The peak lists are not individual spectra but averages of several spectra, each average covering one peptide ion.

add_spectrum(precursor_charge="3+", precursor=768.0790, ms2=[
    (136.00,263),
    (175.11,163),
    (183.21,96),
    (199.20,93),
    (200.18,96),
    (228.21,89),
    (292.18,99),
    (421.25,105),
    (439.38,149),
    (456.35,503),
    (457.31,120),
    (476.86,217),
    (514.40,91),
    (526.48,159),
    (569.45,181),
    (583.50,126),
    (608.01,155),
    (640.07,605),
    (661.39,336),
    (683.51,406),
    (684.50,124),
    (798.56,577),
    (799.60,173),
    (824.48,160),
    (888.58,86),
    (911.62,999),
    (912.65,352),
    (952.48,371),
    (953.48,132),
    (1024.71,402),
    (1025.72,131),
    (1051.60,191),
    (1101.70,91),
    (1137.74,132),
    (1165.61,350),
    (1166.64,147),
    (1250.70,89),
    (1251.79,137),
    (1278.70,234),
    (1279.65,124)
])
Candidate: RIDEM[Oxidation]YQVNLILDNLPAIR, very strong
PTMs: oxidation on M5; Chemical formula: C101H168N28O31S; Calculated mass: 2301.2151 Da; Backbone bonds with an ion: 13 of 18
Annotated peaks: y1 +R at 175.11; y4 +PAI at 456.35; y5 +L at 569.45; y6 +N at 683.51; y7 +D at 798.56; y8 +L at 911.62; y9 +I at 1024.71; y10 +L at 1137.74; y11 +N at 1251.79; b4 at 514.40; b5 +M[Oxidation] at 661.39; b6 +Y at 824.48; b7 +Q at 952.48; b7²⁺ at 476.86; b8 +V at 1051.60; b8²⁺ at 526.48; b9 +N at 1165.61; b9²⁺ at 583.50; b10 +L at 1278.70; b10²⁺ at 640.07; y4-NH3 at 439.38; y4 13C at 457.31; y6 13C at 684.50; y7 13C at 799.60; y8 13C at 912.65; b7 13C at 953.48; y9 13C at 1025.72; b9 13C at 1166.64; b10 13C at 1279.65

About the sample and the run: The biological source of the sample is Zea mays. MS/MS fragmentation: HCD. Fragments were measured at unit resolution, so match them within 0.5 m/z.